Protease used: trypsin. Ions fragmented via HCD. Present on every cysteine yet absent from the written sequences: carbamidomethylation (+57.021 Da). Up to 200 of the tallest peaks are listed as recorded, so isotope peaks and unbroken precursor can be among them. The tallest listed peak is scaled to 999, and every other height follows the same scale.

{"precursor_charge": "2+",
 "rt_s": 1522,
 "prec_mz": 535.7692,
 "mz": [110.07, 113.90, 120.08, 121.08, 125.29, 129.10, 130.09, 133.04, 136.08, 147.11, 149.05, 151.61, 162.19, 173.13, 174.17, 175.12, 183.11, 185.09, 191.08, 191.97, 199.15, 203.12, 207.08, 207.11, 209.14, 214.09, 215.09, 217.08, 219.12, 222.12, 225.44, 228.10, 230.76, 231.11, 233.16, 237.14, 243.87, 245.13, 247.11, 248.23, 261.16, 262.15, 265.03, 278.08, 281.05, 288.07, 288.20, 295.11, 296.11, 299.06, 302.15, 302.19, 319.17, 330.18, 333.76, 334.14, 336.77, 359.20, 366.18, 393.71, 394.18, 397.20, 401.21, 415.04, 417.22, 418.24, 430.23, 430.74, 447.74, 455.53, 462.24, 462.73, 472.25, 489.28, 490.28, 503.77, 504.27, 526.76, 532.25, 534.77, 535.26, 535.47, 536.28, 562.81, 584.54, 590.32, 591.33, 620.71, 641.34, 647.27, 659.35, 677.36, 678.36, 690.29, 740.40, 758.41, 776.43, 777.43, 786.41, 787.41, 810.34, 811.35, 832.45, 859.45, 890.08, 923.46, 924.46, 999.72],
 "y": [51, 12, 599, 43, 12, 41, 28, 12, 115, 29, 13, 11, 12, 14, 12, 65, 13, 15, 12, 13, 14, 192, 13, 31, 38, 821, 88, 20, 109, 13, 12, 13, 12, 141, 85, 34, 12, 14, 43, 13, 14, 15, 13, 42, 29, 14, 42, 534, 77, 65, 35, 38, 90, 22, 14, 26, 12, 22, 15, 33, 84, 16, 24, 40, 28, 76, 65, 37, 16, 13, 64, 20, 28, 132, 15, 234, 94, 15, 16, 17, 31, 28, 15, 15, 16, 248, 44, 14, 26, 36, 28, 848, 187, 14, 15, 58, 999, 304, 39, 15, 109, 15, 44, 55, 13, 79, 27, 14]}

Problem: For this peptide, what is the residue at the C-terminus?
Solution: Arginine, i.e. R.

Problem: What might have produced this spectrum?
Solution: FM(+15.99)VSTAVGSR
Probability correct: 0.99
Other contenders: none close

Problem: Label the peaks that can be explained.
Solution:
* 175.12 = y1
* 262.15 = y2
* 319.17 = y3
* 418.24 = y4
* 489.28 = y5
* 590.32 = y6
* 677.36 = y7
* 776.43 = y8
* 923.46 = y9
* 462.24 = y9²⁺
* 295.11 = b2
* 394.18 = b3
* 245.13 = y2-NH3
* 302.15 = y3-NH3
* 401.21 = y4-NH3
* 472.25 = y5-NH3
* 659.35 = y7-H2O
* 330.18 = y7-H2O²⁺
* 758.41 = y8-H2O
* 430.23 = y9-CH4SO²⁺
* 231.11 = b2-CH4SO
* 417.22 = b4-CH4SO
* 366.18 = a3
* 503.77 = prec-CH4SO²⁺
* 526.76 = prec-H2O²⁺
* 219.12 = M(+15.99)V-CO internal
* 247.11 = M(+15.99)V internal
* 334.14 = M(+15.99)VS internal
* 359.20 = VSTA internal
* 120.08 = imm(F)
* 121.08 = imm(F) M+1
* 296.11 = b2 M+1
* 430.74 = y9-CH4SO²⁺ M+1
* 462.73 = y9²⁺ M+1
* 490.28 = y5 M+1
* 504.27 = prec-CH4SO²⁺ M+1
* 591.33 = y6 M+1
* 678.36 = y7 M+1
* 777.43 = y8 M+1
* 924.46 = y9 M+1

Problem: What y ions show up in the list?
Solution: y1, y2, y3, y4, y5, y6, y7, y8 and y9.